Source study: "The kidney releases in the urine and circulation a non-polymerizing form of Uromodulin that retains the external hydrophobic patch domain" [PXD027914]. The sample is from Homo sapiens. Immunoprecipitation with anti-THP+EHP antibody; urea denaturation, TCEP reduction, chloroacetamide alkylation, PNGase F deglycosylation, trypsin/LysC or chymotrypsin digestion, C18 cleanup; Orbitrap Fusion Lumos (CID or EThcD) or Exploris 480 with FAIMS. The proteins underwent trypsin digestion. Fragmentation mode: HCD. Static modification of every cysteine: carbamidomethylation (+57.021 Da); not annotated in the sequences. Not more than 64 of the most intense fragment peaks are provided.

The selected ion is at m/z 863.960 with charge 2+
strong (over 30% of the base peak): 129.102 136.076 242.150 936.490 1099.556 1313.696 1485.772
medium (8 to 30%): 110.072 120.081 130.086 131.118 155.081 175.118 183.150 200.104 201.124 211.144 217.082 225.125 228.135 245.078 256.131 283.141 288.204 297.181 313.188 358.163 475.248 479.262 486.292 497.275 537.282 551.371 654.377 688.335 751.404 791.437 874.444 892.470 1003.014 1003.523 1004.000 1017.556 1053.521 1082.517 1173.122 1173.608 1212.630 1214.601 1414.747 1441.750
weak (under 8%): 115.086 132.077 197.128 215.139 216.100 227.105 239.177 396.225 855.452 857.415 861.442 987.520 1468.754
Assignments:
175.12  y1 +R
537.28  y4 +NTF
751.40  y6 +TI
936.49  y8 +AN
1099.56  y9 +Y
1212.63  y10 +I
1313.70  y11 +T
1414.75  y12 +T
1485.77  y13 +A
242.15  b2 +IQ
313.19  b3 +A
791.44  b7
1082.52  y9-17
1468.75  y13-17
225.13  b2-17
396.23  b4-18
497.28  b5-18
1173.61  b11-17
855.45  p-17^2
197.13  internal-TI-18
200.10  internal-QA
215.14  internal-TI
216.10  internal-NT
228.14  internal-IN
120.08  imm(F)
136.08  imm(Y)
Leading candidate: IQATTIYANTINTFR (0.99)
Molecular formula: C77H123N21O24; Calculated monoisotopic mass: 1725.9050 Da; Matched intensity: 58%; Bonds covered: 9 of 14; Protein match: EGF-containing fibulin-like extracellular matrix protein 1 (EFEMP1, Q12805); Residues: 413-427; Taxon: Homo sapiens; Precursor neutral mass: 1725.905 Da; Stretches of unproven order: I1-Q2, A8-N9, T10-I11, N12-F14